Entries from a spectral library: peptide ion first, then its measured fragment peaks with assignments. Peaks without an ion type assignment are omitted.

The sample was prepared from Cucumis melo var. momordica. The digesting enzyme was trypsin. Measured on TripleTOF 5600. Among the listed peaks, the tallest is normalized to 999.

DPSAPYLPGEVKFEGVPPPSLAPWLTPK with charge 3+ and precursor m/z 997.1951
185.091	15	a2
213.086	10	b2
244.167	16	y2
282.107	142	b3-18
300.121	27	b3
345.216	16	y3
353.149	82	b4-18
371.155	35	b4
374.207	32	internal-PYL
468.201	12	b5
563.322	24	internal-PPPSLA
657.322	16	internal-PYLPGE
741.432	53	y6
744.356	124	b7
812.469	32	y7
1027.468	16	b10
1109.637	83	y10
1206.683	138	y11
1303.741	999	y12
1413.729	26	b27-17^2
1459.839	21	y14
2246.227	53	y21
How sure: 99%